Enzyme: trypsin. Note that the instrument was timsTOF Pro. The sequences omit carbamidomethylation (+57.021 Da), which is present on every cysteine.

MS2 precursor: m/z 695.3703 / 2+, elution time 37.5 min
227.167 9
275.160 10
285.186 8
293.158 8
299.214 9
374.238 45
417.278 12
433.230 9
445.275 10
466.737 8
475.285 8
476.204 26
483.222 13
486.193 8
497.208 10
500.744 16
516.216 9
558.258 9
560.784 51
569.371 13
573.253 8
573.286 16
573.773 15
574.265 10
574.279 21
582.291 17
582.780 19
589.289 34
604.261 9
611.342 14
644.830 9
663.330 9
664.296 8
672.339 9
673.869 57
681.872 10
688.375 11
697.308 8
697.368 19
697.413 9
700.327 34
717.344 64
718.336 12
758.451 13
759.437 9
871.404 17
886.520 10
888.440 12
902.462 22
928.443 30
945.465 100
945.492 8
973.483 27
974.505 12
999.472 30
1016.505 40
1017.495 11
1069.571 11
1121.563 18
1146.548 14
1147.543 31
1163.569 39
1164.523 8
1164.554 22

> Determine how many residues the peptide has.
12 amino acid residues.

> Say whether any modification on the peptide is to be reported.
No reportable modification.

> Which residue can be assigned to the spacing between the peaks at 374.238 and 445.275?
It works out to 71.037, which fits alanine (A) (residue mass 71.037).

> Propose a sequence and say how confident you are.
- LIFAVEQLEDGR - 0.99

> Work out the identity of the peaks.
374.238 -> b3; 445.275 -> b4; 476.204 -> y4; 573.286 -> y10-H2O^2+; 573.773 -> y10-NH3^2+; 582.291 -> y10^2+; 589.289 -> y5; 700.327 -> y6-NH3; 717.344 -> y6; 928.443 -> y8-NH3; 945.465 -> y8; 999.472 -> y9-NH3; 1016.505 -> y9; 1146.548 -> y10-NH3; 1163.569 -> y10

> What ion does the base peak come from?
It is y8 at m/z 945.465: the last 8 residues (VEQLEDGR), charge 1+.

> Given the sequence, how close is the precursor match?
The m/z should be 695.3723 in theory, so the error is -2.8 ppm.

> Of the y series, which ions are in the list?
y4, y5, y6, y8, y9 and y10.